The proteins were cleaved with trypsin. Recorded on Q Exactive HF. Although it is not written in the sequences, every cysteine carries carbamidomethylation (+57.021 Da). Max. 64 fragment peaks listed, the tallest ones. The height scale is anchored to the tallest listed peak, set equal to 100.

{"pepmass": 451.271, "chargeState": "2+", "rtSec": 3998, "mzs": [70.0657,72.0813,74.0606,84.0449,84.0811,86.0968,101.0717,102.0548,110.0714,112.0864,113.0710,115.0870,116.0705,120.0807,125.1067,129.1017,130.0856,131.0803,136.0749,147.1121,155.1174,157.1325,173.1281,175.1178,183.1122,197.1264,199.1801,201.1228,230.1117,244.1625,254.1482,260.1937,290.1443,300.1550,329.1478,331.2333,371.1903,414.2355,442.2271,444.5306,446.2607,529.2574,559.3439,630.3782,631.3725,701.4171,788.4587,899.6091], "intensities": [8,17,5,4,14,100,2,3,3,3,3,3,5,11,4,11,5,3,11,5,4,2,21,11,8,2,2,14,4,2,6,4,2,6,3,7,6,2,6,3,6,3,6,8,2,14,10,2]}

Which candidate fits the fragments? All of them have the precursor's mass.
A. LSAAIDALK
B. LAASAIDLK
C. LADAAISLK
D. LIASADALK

Candidate A. Match counts for b and y ions: 9 for A, 5 for B, 6 for C and 5 for D.

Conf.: 99%
Annotation: 84.08 (imm. K-NH3), 86.10 (imm. L/I), 129.10 (y1-H2O), 130.09 (y1-NH3), 147.11 (y1), 173.13 (a2), 183.11 (b2-H2O), 201.12 (b2), 230.11 (int SAA), 244.16 (a3), 254.15 (b3-H2O), 260.19 (y2), 300.16 (int AID), 331.23 (y3), 371.19 (int AAID), 446.26 (y4), 559.34 (y5), 630.38 (y6), 701.42 (y7), 788.46 (y8)